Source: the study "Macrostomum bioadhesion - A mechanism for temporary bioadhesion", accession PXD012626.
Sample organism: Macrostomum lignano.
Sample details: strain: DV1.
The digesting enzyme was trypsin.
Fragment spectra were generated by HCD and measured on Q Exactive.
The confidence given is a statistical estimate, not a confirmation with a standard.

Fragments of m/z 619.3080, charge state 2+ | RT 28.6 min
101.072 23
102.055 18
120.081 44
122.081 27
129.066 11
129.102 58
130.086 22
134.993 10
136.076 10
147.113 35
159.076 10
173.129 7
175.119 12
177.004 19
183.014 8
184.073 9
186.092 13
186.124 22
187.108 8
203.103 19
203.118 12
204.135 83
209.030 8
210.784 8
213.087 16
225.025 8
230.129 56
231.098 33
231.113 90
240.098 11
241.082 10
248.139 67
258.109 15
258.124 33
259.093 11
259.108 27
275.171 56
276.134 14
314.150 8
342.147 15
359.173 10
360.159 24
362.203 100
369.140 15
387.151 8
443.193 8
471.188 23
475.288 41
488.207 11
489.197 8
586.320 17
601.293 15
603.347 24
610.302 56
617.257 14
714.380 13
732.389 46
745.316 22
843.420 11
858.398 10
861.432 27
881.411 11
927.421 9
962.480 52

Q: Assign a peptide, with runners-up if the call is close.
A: QFTEEQLSAGK
Probability correct: 99%
Alternatives: none

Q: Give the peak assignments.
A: 147.113 (y1), 204.135 (y2), 275.171 (y3), 362.203 (y4), 475.288 (y5), 603.347 (y6), 732.389 (y7), 861.432 (y8), 962.480 (y9), 276.134 (b2), 129.102 (y1-H2O), 130.086 (y1-NH3), 186.124 (y2-H2O), 187.108 (y2-NH3), 586.320 (y6-NH3), 714.380 (y7-H2O), 843.420 (y8-H2O), 258.124 (b2-H2O), 259.108 (b2-NH3), 359.173 (b3-H2O), 360.159 (b3-NH3), 489.197 (b4-NH3), 617.257 (b5-H2O), 745.316 (b6-H2O), 858.398 (b7-H2O), 101.072 (a1), 248.139 (a2), 610.302 (precursor-H2O++), 129.066 (int AG), 159.076 (int SA), 203.103 (int TE-CO), 213.087 (int TE-H2O), 231.098 (int TE), 240.098 (int EQ-H2O), 241.082 (int EE-H2O), 258.109 (int EQ), 259.093 (int EE), 369.140 (int EEQ-H2O), 387.151 (int EEQ), 102.055 (E immonium), 120.081 (F immonium)

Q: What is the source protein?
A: Uncharacterized protein (BOX15_Mlig031098g2, A0A267FNM3), residues 152 to 162; the same sequence is also encoded elsewhere (other genes: 4).

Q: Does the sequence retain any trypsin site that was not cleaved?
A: No site was missed.

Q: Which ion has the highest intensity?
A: Peak m/z 362.203 -> y4: the last 4 residues (SAGK), charge 1+.